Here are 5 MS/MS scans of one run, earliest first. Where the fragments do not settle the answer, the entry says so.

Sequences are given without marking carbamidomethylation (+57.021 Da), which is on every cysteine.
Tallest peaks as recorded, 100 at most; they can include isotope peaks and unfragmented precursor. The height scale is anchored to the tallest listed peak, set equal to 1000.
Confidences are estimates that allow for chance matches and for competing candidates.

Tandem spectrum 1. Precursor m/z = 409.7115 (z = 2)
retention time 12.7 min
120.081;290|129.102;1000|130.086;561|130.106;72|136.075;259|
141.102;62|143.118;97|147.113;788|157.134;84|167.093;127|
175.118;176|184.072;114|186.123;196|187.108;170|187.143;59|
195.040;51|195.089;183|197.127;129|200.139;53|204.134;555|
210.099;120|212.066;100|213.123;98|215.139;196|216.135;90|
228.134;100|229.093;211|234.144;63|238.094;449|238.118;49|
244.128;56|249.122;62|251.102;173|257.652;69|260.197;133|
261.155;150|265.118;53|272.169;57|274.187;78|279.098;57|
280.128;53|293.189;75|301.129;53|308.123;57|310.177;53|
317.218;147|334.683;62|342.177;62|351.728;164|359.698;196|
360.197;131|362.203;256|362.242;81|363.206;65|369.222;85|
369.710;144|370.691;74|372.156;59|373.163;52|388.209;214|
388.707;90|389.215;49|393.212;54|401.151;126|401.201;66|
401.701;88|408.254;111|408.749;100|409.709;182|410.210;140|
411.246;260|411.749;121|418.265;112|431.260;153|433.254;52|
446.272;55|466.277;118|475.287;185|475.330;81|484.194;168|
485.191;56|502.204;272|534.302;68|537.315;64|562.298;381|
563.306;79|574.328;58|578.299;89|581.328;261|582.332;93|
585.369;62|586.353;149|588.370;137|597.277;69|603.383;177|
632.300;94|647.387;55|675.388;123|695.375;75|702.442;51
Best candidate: AVCGNGIK
Conf.: doubtful
Annotated peaks: 129.102 = y1-H2O | 130.086 = y1-NH3 | 130.106 = y1-H2O M+1 | 143.118 = a2 | 147.113 = y1 | 216.135 = y4++ | 260.197 = y2 | 317.218 = y3 | 401.201 = precursor-NH3++ | 409.709 = precursor++ | 410.210 = precursor++ M+1 | 431.260 = y4 | 484.194 = b5-H2O | 502.204 = b5

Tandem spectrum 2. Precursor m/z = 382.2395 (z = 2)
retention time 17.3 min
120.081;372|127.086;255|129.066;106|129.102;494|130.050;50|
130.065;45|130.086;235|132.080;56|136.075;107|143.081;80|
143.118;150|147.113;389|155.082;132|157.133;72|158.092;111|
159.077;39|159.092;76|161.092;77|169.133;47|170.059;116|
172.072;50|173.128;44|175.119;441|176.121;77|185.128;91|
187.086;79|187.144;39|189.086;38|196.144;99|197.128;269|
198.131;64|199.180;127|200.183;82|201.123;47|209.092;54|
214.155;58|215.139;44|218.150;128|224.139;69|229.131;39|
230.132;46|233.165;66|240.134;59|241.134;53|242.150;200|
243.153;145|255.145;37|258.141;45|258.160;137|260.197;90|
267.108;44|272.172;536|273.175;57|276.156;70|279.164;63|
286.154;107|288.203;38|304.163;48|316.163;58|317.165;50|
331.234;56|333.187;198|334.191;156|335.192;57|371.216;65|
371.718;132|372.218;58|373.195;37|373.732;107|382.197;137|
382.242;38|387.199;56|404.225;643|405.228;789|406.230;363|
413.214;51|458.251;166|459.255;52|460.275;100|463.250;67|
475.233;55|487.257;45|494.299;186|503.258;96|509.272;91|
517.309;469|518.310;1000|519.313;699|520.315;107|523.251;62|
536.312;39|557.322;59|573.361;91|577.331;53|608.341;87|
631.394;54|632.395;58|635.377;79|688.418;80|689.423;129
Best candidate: VAVYIAK
Conf.: leaning
Annotated peaks: 129.102 = y1-H2O | 130.086 = y1-NH3 | 136.075 = imm(Y) | 143.118 = a2 | 147.113 = y1 | 201.123 = y2-NH3 | 218.150 = y2 | 331.234 = y3 | 382.242 = precursor++ | 494.299 = y4

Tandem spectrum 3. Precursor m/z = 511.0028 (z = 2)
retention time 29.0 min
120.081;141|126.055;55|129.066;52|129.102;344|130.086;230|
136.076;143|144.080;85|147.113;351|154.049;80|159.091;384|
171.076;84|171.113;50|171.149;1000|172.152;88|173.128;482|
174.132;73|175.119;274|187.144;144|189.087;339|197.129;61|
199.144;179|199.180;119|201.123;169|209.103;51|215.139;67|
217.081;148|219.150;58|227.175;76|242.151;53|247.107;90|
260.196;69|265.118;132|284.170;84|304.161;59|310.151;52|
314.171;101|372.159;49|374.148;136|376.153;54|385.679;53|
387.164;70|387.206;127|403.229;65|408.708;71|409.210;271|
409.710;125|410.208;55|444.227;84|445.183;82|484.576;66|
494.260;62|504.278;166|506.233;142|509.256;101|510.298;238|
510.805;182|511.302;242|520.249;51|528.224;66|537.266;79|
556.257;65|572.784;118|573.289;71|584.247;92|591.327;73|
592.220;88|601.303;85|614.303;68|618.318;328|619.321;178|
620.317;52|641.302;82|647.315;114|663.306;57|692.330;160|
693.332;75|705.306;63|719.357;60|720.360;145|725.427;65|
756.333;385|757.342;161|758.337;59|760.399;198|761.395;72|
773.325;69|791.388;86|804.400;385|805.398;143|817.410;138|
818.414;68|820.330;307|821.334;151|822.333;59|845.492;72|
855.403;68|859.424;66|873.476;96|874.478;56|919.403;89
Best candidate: unknown

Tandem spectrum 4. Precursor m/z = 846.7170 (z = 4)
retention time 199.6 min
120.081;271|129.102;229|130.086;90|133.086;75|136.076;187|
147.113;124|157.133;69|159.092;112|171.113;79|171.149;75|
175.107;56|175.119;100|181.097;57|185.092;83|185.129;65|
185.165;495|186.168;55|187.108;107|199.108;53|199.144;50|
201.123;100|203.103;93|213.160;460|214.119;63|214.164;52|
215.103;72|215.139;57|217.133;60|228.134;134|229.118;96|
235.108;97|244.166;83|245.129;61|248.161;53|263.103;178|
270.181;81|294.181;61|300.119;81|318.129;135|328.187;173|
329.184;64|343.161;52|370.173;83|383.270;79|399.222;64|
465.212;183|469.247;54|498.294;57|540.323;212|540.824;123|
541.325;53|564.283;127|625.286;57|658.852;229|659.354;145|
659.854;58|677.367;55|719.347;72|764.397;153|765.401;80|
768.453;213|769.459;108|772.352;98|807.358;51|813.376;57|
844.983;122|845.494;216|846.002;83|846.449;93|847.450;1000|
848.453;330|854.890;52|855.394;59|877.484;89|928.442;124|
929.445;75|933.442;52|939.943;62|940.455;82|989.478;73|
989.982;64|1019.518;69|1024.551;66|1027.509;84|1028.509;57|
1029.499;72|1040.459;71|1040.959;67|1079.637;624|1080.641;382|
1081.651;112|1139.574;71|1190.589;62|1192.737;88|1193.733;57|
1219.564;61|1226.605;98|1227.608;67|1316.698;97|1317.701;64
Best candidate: not identified

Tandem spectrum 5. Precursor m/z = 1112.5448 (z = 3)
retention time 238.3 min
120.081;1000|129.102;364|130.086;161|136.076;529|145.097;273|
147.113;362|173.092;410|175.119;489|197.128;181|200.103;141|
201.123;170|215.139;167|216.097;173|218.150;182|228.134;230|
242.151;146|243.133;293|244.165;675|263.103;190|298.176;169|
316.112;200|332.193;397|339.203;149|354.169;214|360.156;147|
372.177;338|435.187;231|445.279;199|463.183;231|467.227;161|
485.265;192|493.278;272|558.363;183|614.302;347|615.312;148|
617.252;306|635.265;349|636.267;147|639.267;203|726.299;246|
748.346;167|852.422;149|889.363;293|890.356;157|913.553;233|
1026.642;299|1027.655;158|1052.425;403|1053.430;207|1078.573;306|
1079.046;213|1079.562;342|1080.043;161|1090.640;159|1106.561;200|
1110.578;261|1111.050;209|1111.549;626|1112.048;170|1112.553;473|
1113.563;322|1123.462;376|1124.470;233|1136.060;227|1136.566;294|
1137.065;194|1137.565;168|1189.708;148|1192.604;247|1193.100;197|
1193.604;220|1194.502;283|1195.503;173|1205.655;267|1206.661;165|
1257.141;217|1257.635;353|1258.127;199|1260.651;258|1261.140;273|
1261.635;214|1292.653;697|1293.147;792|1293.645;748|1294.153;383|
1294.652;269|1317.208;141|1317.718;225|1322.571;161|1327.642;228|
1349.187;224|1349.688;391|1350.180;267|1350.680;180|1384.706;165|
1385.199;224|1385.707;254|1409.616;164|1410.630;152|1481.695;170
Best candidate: unidentified

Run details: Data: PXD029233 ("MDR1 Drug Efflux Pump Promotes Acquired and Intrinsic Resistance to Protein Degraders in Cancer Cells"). The sample analysed here came from Homo sapiens. The study asks how cancer cells acquire resistance to PROTAC protein degraders. Total proteomes of degrader-resistant cancer cell lines, such as MZ1-resistant SUM159 cells, were compared with parental cells to identify resistance mechanisms, which pointed to the drug efflux pump MDR1. The sample: strain: SUM159; material: cancer cells; resistance: MZ1-resistant; extract: total proteome. The proteins underwent trypsin digestion. Tandem mass spectra were obtained by HCD.